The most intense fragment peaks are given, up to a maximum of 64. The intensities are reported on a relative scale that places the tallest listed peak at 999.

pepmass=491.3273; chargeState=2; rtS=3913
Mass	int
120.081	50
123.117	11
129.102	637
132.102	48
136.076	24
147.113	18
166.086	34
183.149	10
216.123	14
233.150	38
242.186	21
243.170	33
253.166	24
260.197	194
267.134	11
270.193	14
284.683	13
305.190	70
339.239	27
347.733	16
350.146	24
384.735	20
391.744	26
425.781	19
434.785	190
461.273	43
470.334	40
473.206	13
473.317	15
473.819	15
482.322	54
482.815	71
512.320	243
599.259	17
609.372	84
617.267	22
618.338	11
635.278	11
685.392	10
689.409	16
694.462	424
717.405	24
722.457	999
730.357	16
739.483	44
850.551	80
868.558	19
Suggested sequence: LRLEPLKL - almost certain, 99%
Error: +1.8 ppm | Intensity explained: 69% | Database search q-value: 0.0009 | Organism: Homo sapiens | Stretches of unproven order: L3-E4
Explained peaks:
- y1, 132.102
- y2, 260.197
- y4, 470.334
- y7, 868.558
- y7++, 434.785
- b2, 270.193
- b4, 512.320
- b5, 609.372
- b5++, 305.190
- b6, 722.457
- b7, 850.551
- b7++, 425.781
- y2-H2O, 242.186
- y2-NH3, 243.170
- y6-H2O++, 347.733
- b2-NH3, 253.166
- a6, 694.462
- parent-H2O++, 482.322
- parent-NH3++, 482.815
- internal PLK, 339.239

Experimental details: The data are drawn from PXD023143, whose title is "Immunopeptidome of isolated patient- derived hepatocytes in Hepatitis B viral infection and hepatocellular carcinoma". The sample was prepared from Homo sapiens. The sample: extract: HLA-I bound peptides (immunoprecipitation). The peptides under study were measured in the absence of a protease digestion step. For these measurements the instrument was Orbitrap Fusion Lumos and fragmentation was done by HCD.